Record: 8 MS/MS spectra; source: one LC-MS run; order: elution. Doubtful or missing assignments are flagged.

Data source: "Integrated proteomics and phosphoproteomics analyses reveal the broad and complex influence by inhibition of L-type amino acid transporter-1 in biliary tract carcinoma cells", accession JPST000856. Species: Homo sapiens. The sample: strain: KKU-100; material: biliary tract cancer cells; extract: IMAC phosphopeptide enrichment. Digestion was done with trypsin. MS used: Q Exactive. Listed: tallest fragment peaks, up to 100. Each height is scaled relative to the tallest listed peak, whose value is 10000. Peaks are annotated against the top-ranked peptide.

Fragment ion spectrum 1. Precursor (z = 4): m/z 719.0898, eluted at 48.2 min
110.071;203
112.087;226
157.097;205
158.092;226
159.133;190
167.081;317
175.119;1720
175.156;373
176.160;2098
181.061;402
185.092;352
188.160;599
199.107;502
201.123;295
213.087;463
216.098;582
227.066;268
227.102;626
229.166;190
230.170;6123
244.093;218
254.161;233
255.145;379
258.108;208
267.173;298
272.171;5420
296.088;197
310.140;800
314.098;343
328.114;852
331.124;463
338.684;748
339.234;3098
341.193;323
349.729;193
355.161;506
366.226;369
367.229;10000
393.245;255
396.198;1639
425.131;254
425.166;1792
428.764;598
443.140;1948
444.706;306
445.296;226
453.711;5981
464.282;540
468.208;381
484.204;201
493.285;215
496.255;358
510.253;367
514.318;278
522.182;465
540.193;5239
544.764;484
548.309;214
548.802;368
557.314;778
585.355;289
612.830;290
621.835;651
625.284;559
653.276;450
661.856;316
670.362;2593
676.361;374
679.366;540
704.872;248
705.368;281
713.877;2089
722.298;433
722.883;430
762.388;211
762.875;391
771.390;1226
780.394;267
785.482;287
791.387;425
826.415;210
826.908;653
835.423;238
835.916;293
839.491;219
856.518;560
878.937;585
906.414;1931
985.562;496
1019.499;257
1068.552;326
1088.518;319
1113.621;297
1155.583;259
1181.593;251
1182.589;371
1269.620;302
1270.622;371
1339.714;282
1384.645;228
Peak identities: 367.229 b(1) | 230.170 tag ion | 453.711 b(6)^2+ | 272.171 y(2) | 540.193 PPDDD internal | 339.234 a(1) | 670.362 y(10)-H3PO4^2+ | 713.877 y(11)-H3PO4^2+ | 443.140 PDDD internal | 906.414 b(6) | 425.166 PPDD internal | 175.119 y(1) | 396.198 b(5)^2+ | 771.390 y(12)-H3PO4^2+ | 328.114 PDD internal | 310.140 PPD internal | 557.314 y(8)-H3PO4^2+ | 338.684 b(4)^2+ | 621.835 y(9)-H3PO4^2+ | 227.102 PE internal | 428.764 y(6)-H3PO4^2+ | 878.937 y(14)-H3PO4^2+ | 216.098 SQ internal | 856.518 y(6)-H3PO4 | 464.282 b(2) | 355.161 PEQ internal | 199.107 PE-CO internal | 985.562 y(7)-H3PO4 | 544.764 b(8)-H2O^2+ | 213.087 PD internal | 331.124 SQD internal | 653.276 PPDDDL internal | 791.387 b(5) | 255.145 y(2)-NH3 | 676.361 b(4) | 510.253 b(7)^2+ | 185.092 SP internal | 341.193 y(3)-H3PO4 | 1088.518 b(8)-H2O | 167.081 SP-H2O internal | 444.706 b(6)-H2O^2+ | 1113.621 y(8)-H3PO4 | 201.123 LS internal | 785.482 y(5)-H3PO4 | 1339.714 y(10)-H3PO4 | 1019.499 b(7) | 393.245 y(5)-H3PO4^2+ | 835.423 y(13)-H3PO4^2+ | 254.161 y(2)-H2O | 112.087 immonium R-NH3 | 158.092 y(1)-NH3 | 445.296 SK[TMT6plex] internal | 244.093 QD internal | 493.285 y(7)-H3PO4^2+ | 258.108 EQ internal | 157.097 SP-CO internal | 110.071 immonium H | 484.204 PEQE internal | 349.729 y(4)-H3PO4^2+
Call: [TMT6plex]-HPPDDDLSQDSPEQEASK[TMT6plex]S[Phospho]PR - 0.98
Elemental formula: C111[13C]8H188N31[15N]2O47P | Share of listed intensity explained: 82% | Protein: Forkhead box protein J2 (FOXJ2, Q9P0K8)

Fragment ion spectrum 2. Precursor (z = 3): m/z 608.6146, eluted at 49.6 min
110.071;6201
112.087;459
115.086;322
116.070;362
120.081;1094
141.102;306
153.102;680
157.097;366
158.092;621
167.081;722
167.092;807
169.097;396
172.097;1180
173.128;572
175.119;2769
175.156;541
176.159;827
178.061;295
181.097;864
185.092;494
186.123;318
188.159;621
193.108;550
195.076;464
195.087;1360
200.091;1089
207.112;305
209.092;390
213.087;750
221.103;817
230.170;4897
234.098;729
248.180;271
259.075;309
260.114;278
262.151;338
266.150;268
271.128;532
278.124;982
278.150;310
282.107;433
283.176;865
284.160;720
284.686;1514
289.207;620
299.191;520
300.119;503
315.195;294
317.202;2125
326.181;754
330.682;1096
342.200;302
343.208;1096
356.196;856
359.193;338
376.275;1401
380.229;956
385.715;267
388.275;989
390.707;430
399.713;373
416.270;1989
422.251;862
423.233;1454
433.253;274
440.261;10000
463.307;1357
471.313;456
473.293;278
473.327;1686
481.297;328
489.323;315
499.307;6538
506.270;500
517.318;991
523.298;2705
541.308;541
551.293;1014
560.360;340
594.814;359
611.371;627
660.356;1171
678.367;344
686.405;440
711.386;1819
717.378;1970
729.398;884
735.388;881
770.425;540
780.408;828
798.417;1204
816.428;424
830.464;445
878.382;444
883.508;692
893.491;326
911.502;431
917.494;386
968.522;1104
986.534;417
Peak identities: 440.261 y(4) | 499.307 b(3)-H3PO4 | 110.071 immonium H | 230.170 tag ion | 175.119 y(1) | 523.298 y(5)-H3PO4 | 317.202 b(1) | 416.270 b(2) | 717.378 y(7)-H3PO4 | 711.386 b(5)-H3PO4 | 423.233 y(4)-NH3 | 195.087 GH internal | 798.417 b(6)-H3PO4 | 660.356 y(6)-H3PO4 | 968.522 b(8)-H3PO4 | 330.682 y(6)-H3PO4^2+ | 343.208 y(3) | 388.275 a(2) | 422.251 y(4)-H2O | 167.092 GH-CO internal | 326.181 y(3)-NH3 | 213.087 PD internal | 158.092 y(1)-NH3 | 289.207 a(1) | 300.119 PDS internal | 185.092 PD-CO internal | 112.087 immonium R-NH3 | 830.464 y(8)-H3PO4 | 878.382 b(6)-H2O | 282.107 PDS-H2O internal | 911.502 b(7)-H3PO4 | 169.097 PA internal | 917.494 y(9)-H3PO4 | 262.151 y(5)-H3PO4^2+ | 359.193 y(7)-H3PO4^2+ | 141.102 PA-CO internal | 266.150 PPA internal
Call: [TMT6plex]-SVT[Phospho]PDSLGHT[Phospho]PPAR - 0.90 / [TMT6plex]-SVTPDS[Phospho]LGHT[Phospho]PPAR - 0.10
The site of the modification is ambiguous.
Elemental formula: C69[13C]4H121N20[15N]O29P2 | Share of listed intensity explained: 61% | Protein: Insulin receptor substrate 1 (IRS1, P35568)

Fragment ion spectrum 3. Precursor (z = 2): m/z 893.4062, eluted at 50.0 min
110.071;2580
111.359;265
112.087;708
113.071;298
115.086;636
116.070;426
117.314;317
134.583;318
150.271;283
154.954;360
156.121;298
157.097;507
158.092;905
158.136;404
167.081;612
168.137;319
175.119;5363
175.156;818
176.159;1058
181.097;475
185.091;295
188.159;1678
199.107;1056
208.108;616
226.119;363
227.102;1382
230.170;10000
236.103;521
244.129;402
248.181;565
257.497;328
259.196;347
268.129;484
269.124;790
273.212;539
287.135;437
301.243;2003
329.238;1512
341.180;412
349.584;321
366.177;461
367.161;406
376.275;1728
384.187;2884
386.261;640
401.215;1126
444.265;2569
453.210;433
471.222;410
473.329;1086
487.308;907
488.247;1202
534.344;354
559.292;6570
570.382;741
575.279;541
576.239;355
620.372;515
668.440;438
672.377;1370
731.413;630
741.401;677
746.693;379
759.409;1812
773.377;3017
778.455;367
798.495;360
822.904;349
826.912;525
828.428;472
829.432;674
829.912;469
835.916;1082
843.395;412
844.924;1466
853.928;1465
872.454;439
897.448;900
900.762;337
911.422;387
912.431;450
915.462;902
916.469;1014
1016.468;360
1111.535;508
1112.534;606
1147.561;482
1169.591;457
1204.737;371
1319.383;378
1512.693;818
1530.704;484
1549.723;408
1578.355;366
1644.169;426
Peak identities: 230.170 tag ion | 559.292 b(3) | 175.119 y(1) | 773.377 y(7) | 384.187 y(3)-NH3 | 444.265 b(2) | 301.243 a(1) | 759.409 b(5) | 329.238 b(1) | 672.377 b(4) | 488.247 y(4) | 401.215 y(3) | 916.469 b(7)-H3PO4 iso1 | 158.092 y(1)-NH3 | 915.462 b(7)-H3PO4 | 112.087 immonium R-NH3 | 741.401 b(5)-H2O | 731.413 a(5) | 575.279 y(5) | 828.428 b(6)-H2O | 287.135 y(2)-NH3 | 471.222 y(4)-NH3 | 1016.468 y(10)-H3PO4
Call: [TMT6plex]-VDDLSSS[Phospho]PTSSPER - 0.85 / [TMT6plex]-VDDLSS[Phospho]SPTSSPER - 0.10
The site of the modification is ambiguous.
Elemental formula: C67[13C]4H118N18[15N]O32P | Share of listed intensity explained: 52% | Protein: DDB1- and CUL4-associated factor 5 (DCAF5, Q96JK2)

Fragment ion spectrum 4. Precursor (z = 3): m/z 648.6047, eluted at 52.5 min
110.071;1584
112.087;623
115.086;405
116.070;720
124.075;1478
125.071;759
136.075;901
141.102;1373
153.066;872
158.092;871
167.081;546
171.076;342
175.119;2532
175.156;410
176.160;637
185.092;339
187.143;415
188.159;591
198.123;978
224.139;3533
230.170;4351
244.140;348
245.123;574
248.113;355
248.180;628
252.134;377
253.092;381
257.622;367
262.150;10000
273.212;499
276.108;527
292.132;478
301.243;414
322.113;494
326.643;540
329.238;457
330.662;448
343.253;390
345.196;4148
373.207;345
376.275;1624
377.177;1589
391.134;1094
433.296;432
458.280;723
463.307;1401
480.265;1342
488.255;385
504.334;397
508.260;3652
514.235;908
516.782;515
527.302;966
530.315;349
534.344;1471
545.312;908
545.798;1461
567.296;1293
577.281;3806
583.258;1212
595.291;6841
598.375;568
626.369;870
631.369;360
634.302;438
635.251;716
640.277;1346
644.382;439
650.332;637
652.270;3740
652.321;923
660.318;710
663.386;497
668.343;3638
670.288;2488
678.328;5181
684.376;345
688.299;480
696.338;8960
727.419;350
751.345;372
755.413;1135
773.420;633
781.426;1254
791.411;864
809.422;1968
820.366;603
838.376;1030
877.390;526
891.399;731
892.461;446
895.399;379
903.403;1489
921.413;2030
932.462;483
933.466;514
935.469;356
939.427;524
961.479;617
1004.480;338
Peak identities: 262.150 y(2) | 696.338 b(4) | 595.291 b(3) | 678.328 b(4)-H2O | 230.170 tag ion | 345.196 b(1) | 577.281 b(3)-H2O | 508.260 b(2) | 668.343 a(4) | 175.119 y(1) | 670.288 y(6)-H3PO4 | 809.422 b(5) | 377.177 y(3) | 110.071 immonium H | 480.265 a(2) | 567.296 a(3) | 781.426 a(5) | 583.258 y(5)-H3PO4 | 514.235 y(4) | 136.075 immonium Y | 158.092 y(1)-NH3 | 791.411 b(5)-H2O | 112.087 immonium R-NH3 | 245.123 y(2)-NH3 | 292.132 y(5)-H3PO4^2+ | 892.461 b(6)-H2O | 253.092 HD internal | 257.622 y(4)^2+ | 244.140 y(2)-H2O
Call: [TMT6plex]-DYSTLTS[Phospho]VSS[Phospho]HDSR - 0.60 / [TMT6plex]-DYSTLT[Phospho]SVSS[Phospho]HDSR - 0.30
The site of the modification is ambiguous.
Protein: Integrin beta-4 (ITGB4, P16144)

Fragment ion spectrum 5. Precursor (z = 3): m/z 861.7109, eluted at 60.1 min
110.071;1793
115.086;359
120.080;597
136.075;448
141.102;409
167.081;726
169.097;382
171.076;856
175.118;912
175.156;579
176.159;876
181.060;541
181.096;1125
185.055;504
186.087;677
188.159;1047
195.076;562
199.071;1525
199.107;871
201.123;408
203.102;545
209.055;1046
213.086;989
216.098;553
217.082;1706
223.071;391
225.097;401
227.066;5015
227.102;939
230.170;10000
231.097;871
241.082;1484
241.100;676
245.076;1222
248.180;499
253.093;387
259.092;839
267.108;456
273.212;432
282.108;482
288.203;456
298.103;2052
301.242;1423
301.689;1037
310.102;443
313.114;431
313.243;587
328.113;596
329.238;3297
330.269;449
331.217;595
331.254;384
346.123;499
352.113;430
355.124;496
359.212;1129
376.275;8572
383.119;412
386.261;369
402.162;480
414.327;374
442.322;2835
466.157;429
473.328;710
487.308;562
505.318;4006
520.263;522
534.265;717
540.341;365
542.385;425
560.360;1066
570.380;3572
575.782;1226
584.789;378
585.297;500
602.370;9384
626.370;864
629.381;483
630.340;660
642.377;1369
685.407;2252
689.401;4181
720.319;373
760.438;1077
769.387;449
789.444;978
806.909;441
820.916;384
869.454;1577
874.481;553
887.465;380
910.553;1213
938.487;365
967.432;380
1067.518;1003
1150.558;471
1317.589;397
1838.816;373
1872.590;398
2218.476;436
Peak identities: 230.170 tag ion | 602.370 y(3) | 376.275 y(1) | 689.401 y(4) | 505.318 y(2) | 570.380 b(3) | 329.238 b(1) | 442.322 b(2) | 685.407 b(4) | 869.454 b(6)-H3PO4 | 301.242 a(1) | 760.438 y(5) | 301.689 y(3)^2+ | 328.113 TED-H2O internal | 487.308 y(2)-H2O | 874.481 y(6) | 346.123 TED internal | 402.162 DTNA internal | 542.385 a(3) | 967.432 b(6) | 414.327 a(2)
Call: [TMT6plex]-VLQDS[Phospho]DS[Phospho]ETEDTNASPEK[TMT6plex] - 0.35 / [TMT6plex]-VLQDS[Phospho]DSET[Phospho]EDTNASPEK[TMT6plex] - 0.30 / [TMT6plex]-VLQDSDS[Phospho]ET[Phospho]EDTNASPEK[TMT6plex] - 0.20 / [TMT6plex]-VLQDS[Phospho]DSETEDT[Phospho]NASPEK[TMT6plex] - 0.05
The site of the modification is ambiguous.
Protein: Claspin (CLSPN, Q9HAW4)

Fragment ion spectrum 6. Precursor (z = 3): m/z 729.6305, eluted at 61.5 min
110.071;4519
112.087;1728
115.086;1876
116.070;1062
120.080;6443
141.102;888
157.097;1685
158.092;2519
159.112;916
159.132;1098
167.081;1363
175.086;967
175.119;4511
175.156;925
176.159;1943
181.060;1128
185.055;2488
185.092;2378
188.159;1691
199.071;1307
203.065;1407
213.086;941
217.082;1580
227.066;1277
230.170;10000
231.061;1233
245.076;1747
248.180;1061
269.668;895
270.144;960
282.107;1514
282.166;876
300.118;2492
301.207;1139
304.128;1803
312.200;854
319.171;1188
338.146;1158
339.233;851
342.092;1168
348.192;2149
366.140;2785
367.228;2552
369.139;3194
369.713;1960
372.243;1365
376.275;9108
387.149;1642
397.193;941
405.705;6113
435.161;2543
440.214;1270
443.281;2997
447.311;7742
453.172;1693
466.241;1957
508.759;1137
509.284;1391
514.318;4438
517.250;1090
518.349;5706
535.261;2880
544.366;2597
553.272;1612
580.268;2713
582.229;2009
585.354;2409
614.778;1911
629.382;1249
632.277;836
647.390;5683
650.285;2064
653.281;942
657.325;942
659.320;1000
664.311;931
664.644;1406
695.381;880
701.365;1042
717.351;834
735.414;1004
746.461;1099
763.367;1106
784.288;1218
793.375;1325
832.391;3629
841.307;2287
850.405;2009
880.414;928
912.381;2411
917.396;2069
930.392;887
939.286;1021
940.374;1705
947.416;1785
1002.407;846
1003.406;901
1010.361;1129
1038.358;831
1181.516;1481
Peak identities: 230.170 tag ion | 120.080 immonium F | 405.705 b(5)^2+ | 110.071 immonium H | 175.119 y(1) | 535.261 y(5)-H3PO4 | 367.228 b(1) | 158.092 y(1)-NH3 | 348.192 b(4)^2+ | 650.285 y(6)-H3PO4 | 850.405 y(8)-H3PO4 | 466.241 y(4) | 614.778 b(9)-H3PO4^2+ | 112.087 immonium R-NH3 | 793.375 b(5)-NH3 | 440.214 b(6)-H3PO4^2+ | 319.171 y(3) | 763.367 y(7)-H3PO4 | 397.193 b(5)-NH3^2+ | 695.381 b(4) | 282.166 b(3)-NH3^2+ | 339.233 a(1)
Call: [TMT6plex]-HGRDDS[Phospho]FDSLDS[Phospho]FGSR - 0.65 / [TMT6plex]-HGRDDSFDS[Phospho]LDS[Phospho]FGSR - 0.35
The site of the modification is ambiguous.
Protein: LIM and calponin homology domains-containing protein 1 (LIMCH1, Q9UPQ0)

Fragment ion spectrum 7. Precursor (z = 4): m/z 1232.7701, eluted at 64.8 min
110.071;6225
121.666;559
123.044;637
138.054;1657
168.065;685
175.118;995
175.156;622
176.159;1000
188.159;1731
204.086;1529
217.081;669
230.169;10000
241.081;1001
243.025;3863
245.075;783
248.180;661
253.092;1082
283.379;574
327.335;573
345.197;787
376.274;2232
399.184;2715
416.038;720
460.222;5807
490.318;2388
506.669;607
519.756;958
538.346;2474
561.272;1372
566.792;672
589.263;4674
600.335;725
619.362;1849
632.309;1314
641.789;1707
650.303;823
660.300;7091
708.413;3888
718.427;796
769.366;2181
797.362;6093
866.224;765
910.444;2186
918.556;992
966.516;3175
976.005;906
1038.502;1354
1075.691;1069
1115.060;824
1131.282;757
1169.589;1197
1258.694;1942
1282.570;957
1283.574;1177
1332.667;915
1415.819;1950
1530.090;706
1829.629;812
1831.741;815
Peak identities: 230.169 tag ion | 660.300 b(4) | 110.071 immonium H | 797.362 b(5) | 460.222 b(2) | 589.263 b(3) | 708.413 y(9)^2+ | 399.184 b(5)^2+ | 538.346 y(5)^2+ | 490.318 y(2) | 376.274 y(1) | 910.444 b(6) | 769.366 a(5) | 1415.819 y(9) | 619.362 y(3) | 641.789 b(9)^2+ | 561.272 a(3) | 1038.502 b(7) | 632.309 a(4) | 1283.574 b(9) iso1 | 253.092 HD internal | 1075.691 y(5) | 519.756 b(7)^2+ | 1282.570 b(9) | 718.427 y(4) | 345.197 b(1) | 245.075 DE internal | 217.081 DE-CO internal
Call: [TMT6plex]-DDEAHLQEDQGEEEC[Carbamidomethyl]FHDC[Carbamidomethyl]S[Phospho]AS[Phospho]FEEEPGADK[TMT6plex]VENK[TMT6plex] - 0.90
Elemental formula: C190[13C]12H304N49[15N]3O83P2S2 | Share of listed intensity explained: 69% | Protein: Tetratricopeptide repeat protein 1 (TTC1, Q99614)

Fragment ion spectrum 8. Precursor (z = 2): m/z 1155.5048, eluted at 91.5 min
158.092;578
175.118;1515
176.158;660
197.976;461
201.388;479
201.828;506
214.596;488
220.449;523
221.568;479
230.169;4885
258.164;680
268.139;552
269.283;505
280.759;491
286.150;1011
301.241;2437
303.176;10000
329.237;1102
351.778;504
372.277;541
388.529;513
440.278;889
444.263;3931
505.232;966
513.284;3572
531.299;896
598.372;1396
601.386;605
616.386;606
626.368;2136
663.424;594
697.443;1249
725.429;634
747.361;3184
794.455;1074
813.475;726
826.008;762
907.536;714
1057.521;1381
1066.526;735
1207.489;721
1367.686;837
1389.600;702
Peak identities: 303.176 y(2) | 230.169 tag ion | 444.263 b(2) | 513.284 b(3)-H3PO4 | 747.361 y(6) | 301.241 a(1) | 626.368 b(4)-H3PO4 | 175.118 y(1) | 329.237 b(1) | 286.150 y(2)-NH3 | 505.232 y(4) | 1207.489 y(10) | 1389.600 y(12)-H3PO4 | 725.429 b(5)-H3PO4 | 158.092 y(1)-NH3
Call: [TMT6plex]-VDS[Phospho]LVS[Phospho]LSEEDLESDQR - 0.80 / [TMT6plex]-VDS[Phospho]LVSLS[Phospho]EEDLESDQR - 0.15
The site of the modification is ambiguous.
Protein: A-kinase anchor protein 13 (AKAP13, Q12802)